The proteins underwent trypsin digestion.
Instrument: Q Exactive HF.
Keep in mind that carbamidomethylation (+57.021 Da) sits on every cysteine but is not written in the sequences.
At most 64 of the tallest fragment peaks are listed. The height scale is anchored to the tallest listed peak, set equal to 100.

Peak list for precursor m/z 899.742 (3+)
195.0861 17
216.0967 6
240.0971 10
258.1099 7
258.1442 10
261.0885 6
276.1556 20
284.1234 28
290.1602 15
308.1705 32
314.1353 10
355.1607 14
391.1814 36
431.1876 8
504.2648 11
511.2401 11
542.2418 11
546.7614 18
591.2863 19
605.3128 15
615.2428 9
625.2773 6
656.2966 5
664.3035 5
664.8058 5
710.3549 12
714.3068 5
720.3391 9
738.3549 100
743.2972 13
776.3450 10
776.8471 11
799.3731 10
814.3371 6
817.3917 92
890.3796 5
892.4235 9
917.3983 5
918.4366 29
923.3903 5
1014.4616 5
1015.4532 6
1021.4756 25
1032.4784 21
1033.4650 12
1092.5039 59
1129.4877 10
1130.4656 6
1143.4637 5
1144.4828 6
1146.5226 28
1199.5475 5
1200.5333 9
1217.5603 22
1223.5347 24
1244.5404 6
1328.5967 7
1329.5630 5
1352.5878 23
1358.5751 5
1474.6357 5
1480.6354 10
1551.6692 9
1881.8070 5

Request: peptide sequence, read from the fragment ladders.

The precursor sits at m/z 899.742 with charge 3+, so the neutral mass is 2696.204 Da.

y series (read from the C-terminus; start 19.018, water plus a proton):
y2 276.1556: +257.1378 = perhaps E + K, or R + T (order unknown)
y3 391.1814: +115.0258 = D
y4 504.2648: +113.0834 = L/I
y5 605.3128: +101.0480 = T
y6 720.3391: +115.0263 = D
y7 817.3917: +97.0526 = P
y8 918.4366: +101.0449 = T
y9 1032.4784: +114.0418 = N
y10 1146.5226: +114.0442 = N
y11 1217.5603: +71.0377 = A
The whole peptide (MH+) lies 1479.65 above the last y ion, matching a gap that this step does not resolve

Stepping through the b ions from the N-terminus, beginning from a proton (1.007):
b2 195.0861: +194.0788 = perhaps G + H (order unknown)
b3 308.1705: +113.0844 = L/I
b ion 591.2863: +283.1158 = perhaps P + W (order unknown)
b ion 738.3549: +147.0686 = F
b ion 892.4235: +154.0686 = perhaps G + P (order unknown)
b ion 1021.4756: +129.0521 = E
b ion 1092.5039: +71.0283 = A
b ion 1223.5347: +131.0308 = M
b ion 1352.5878: +129.0531 = E
b ion 1480.6354: +128.0476 = Q
b ion 1551.6692: +71.0338 = A

Sequence with mass gaps: [gap 194.0788]L[gap 283.1158]F[gap 154.0686]EAMEQANNTPDTLD[gap 257.1378]. Leu and Ile weigh the same, so both are written L.

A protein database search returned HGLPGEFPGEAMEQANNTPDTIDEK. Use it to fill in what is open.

HG weighs 194.080, for the gap of 194.0788.
PGE weighs 283.117, for the gap of 283.1158.
PG weighs 154.074, for the gap of 154.0686.
EK weighs 257.138, for the gap of 257.1378.
Whole peptide: calculated 2696.202 Da, measured 2696.204.

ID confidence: high, 99%
Annotated peaks:
b2: 195.0861
internal-NT: 216.0967
internal-EQ-H2O: 240.0971
internal-EQ: 258.1099
y2-H2O: 258.1442
internal-ME: 261.0885
y2: 276.1556
internal-PGE: 284.1234
b3-H2O: 290.1602
b3: 308.1705
internal-TPD: 314.1353
internal-PGEA: 355.1607
y3: 391.1814
internal-PGEF: 431.1876
y4: 504.2648
b10++: 511.2401
internal-PDTID: 542.2418
b11++: 546.7614
b6: 591.2863
y5: 605.3128
internal-PGEAME: 615.2428
y12-H2O++: 664.3035
y12-NH3++: 664.8058
a7: 710.3549
y6: 720.3391
b7: 738.3549
b15++: 776.3450
b15++ M+1: 776.8471
y7-H2O: 799.3731
y7: 817.3917
b17++: 890.3796
b9: 892.4235
y8: 918.4366
y17-NH3++: 923.3903
y9-H2O: 1014.4616
y9-NH3: 1015.4532
b10: 1021.4756
y9: 1032.4784
b11: 1092.5039
y10-NH3: 1129.4877
y10: 1146.5226
y11-H2O: 1199.5475
y11-NH3: 1200.5333
y11: 1217.5603
b12: 1223.5347
y12-NH3: 1328.5967
b13: 1352.5878
b14: 1480.6354
b15: 1551.6692